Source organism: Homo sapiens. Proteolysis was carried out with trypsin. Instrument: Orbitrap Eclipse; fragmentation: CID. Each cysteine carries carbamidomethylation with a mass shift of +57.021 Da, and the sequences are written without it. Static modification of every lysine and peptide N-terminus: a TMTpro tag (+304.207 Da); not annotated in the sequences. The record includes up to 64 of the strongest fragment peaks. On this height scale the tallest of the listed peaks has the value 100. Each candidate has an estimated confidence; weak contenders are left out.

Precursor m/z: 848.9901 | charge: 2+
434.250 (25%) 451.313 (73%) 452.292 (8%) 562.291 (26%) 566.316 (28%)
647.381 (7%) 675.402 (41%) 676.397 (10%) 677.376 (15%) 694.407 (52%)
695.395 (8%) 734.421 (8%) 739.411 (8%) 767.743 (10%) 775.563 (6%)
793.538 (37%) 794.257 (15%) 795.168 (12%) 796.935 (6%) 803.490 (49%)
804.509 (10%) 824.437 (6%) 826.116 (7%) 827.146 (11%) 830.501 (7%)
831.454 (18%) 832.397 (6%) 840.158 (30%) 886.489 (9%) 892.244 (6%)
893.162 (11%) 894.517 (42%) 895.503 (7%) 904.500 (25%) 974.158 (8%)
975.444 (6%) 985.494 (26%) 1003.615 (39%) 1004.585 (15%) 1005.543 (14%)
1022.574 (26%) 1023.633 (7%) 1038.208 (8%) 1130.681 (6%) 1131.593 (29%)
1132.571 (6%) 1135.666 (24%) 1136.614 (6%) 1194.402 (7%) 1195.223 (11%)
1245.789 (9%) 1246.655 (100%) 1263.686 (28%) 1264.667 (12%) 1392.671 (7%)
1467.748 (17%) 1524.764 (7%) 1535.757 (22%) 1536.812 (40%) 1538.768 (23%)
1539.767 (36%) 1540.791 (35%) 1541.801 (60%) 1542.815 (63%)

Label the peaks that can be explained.
y1 451.31, y3 694.41, y5 894.52, y6 1022.57, y7 1135.67, y8 1263.69, b1 434.25, b2 562.29, b3 675.40, b4 803.49, b5 904.50, b7 1131.59, b8 1246.66, y3-H2O 676.40, y3-NH3 677.38, y6-H2O 1004.59, y6-NH3 1005.54, b5-H2O 886.49, a3 647.38

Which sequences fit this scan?
EQLQTVQDK
Match confidence: secure, 99%
Alternative assignments: none close

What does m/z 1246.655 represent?
m/z 1246.655 = b8; the first 8 residues (EQLQTVQD), charge 1+.

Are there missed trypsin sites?
None.